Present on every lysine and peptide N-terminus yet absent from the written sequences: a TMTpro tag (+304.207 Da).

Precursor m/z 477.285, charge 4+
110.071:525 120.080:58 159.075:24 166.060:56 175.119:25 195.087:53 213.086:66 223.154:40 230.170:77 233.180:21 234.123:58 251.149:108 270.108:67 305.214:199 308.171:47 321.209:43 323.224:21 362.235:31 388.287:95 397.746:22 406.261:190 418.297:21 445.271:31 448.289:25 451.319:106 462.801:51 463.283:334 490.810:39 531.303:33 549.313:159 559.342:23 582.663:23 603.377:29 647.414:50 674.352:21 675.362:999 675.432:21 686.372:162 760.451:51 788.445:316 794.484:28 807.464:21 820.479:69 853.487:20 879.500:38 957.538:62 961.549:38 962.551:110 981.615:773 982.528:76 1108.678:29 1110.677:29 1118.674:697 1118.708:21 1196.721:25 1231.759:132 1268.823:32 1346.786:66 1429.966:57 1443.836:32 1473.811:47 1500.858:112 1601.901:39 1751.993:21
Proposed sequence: TGPN[Deamidated]LHGLFGRK [firm, 98%]
Chemical formula: C74[13C]14H142N20[15N]4O22
Monoisotopic mass: 1905.1082 Da
Matched intensity: 76%
Backbone bonds with an ion: 8 of 11
Ions assigned: Imm-H (110.071) | Imm-F (120.080) | internal HG (195.087) | internal PN[Deamidated] (213.086) | internal LH-CO (223.154) | internal LH (251.149) | internal GPN[Deamidated] (270.108) | tag ion (305.214) | internal LHG (308.171) | y4-NH3^2 (397.746) | b1 (406.261) | b2-H2O (445.271) | y1 (451.319) | y5^2 (462.801) | b2 (463.283) | y3-NH3 (647.414) | b4 (675.362) | a5 (760.451) | b5 (788.445) | y4-NH3 (794.484) | y6 (981.615) | b7 (982.528) | y7 (1118.674) | y8 (1231.759) | y9 (1346.786) | y10 (1443.836) | y11 (1500.858)

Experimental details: Species of origin: Mus musculus. The sample: strain: C57BL/6J; genotype: wild type; mixed in run: ages 6, 15, 24 and 30 months. The digestion used trypsin. Instrument of acquisition: Orbitrap Fusion Lumos.